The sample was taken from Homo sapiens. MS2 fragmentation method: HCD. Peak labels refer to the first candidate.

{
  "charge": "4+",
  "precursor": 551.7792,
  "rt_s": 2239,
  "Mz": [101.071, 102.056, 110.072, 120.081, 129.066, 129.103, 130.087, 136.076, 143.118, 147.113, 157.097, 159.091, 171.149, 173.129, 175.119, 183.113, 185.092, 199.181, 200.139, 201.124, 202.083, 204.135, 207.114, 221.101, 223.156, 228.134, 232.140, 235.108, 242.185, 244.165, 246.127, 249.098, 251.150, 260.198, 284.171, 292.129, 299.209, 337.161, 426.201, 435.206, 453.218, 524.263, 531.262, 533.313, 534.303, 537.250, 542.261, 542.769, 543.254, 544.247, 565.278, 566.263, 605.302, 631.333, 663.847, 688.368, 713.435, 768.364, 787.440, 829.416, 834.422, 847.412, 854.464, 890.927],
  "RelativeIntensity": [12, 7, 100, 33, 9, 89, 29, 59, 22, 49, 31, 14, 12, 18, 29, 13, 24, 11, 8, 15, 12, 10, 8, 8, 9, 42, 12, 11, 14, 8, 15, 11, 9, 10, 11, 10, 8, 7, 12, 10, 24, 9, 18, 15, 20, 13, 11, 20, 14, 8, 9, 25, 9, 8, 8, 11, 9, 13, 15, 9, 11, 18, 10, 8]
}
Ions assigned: {"147.113": "y1 +K", "284.171": "y2 +H", "688.368": "y6", "787.440": "y7 +V", "847.412": "y14^2", "565.278": "y14^3", "890.927": "y15^2 +S", "129.066": "b2 +AG", "228.134": "b3 +V", "129.103": "y1-18", "130.087": "y1-17", "101.071": "a2", "200.139": "a3", "102.056": "immonium E", "110.072": "immonium H", "120.081": "immonium F"}
Proposed sequence: AGVVPSPFEHC[Carbamidomethyl]HVVTTTTHK
Confidence: 0.90
Molecular formula: C97H150N28O29S
Calculated mass: 2203.0844 Da
Precursor error: +1.5 ppm
Explained intensity: 40%
Protein: Serine hydroxymethyltransferase, cytosolic (SHMT1, P34896)
Location: 238-257
Organism: Homo sapiens
Precursor neutral mass: 2203.088 Da
Order not shown by the fragments: A1-G2, V4-P5, P7-V13